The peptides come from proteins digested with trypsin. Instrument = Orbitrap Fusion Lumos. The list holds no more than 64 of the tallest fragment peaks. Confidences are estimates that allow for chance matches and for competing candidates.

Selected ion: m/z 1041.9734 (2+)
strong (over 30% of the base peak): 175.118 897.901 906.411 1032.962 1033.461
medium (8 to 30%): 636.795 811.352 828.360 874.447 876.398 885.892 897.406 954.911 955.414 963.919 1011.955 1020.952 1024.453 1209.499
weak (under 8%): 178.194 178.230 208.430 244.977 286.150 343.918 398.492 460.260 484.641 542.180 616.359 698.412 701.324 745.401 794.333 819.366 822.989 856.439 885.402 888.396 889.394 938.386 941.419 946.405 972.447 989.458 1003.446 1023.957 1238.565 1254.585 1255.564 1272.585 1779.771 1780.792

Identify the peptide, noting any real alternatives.
VGDGPQQEPGEDEERRER, almost certain

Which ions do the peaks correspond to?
{"175.118": "y1", "286.150": "y2-H2O", "460.260": "y3", "616.359": "y4", "636.795": "y10++", "745.401": "y5", "794.333": "b8-NH3", "811.352": "b8", "856.439": "y6-H2O", "874.447": "y6", "897.406": "y15-H2O++", "897.901": "y15-NH3++", "906.411": "y15++", "946.405": "b17-NH3++", "954.911": "b17++", "955.414": "y16-NH3++", "963.919": "y16++", "972.447": "y7-NH3", "1032.962": "prec-H2O++", "1033.461": "prec-NH3++", "1209.499": "b12", "1255.564": "y10-NH3", "1272.585": "y10", "1779.771": "b16"}

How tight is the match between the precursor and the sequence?
m/z calculated: 1041.9754. Resulting error: -1.9 ppm.